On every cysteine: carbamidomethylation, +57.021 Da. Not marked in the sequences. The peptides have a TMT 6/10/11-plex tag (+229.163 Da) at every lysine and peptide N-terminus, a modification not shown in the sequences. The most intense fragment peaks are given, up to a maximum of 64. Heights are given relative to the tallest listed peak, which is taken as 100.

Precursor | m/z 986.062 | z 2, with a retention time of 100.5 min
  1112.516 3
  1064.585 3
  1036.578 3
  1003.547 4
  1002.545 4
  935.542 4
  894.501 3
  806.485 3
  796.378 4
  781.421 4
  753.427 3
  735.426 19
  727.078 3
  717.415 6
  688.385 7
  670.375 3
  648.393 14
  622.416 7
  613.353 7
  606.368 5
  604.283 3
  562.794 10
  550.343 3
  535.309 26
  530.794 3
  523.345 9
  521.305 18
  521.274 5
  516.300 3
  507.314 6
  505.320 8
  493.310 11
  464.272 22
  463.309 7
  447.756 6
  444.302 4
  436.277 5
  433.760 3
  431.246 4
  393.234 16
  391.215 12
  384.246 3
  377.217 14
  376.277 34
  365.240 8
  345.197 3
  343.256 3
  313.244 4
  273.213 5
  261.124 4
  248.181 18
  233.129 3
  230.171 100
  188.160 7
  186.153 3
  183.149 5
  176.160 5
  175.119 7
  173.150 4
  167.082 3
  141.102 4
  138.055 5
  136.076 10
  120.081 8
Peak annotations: 376.277 -> y(1) +K; 505.320 -> y(2) +E; 606.368 -> y(3) +T; 806.485 -> y(5) +SL; 1036.578 -> y(7) +ET; 393.234 -> b(1) +Y; 464.272 -> b(2) +A; 535.309 -> b(3) +A; 648.393 -> b(4) +L; 735.426 -> b(5) +S; 935.542 -> b(7) +LS; 1064.585 -> b(8) +E; 717.415 -> b(5)-H2O; 365.240 -> a(1); 436.277 -> a(2); 507.314 -> a(3); 136.076 -> imm(Y); 230.171 -> whole tag
Best candidate: YAALSLSETSLTEK
Confidence: confident
Not ruled out: none
Modified residues: only the fixed ones
Elemental formula: C82[13C]8H149N17[15N]2O29
Monoisotopic mass: 1970.0978 Da
Bond coverage: 11 of 13
Protein's organism: Mus musculus

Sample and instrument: In terms of species, the sample is from Mus musculus. Recorded for this sample: material: spinal cord, Triton X-100 insoluble fraction; extract: 0.5% Triton X-100 insoluble fraction. Digested with trypsin. Mass spectrometer used: Orbitrap Fusion Lumos.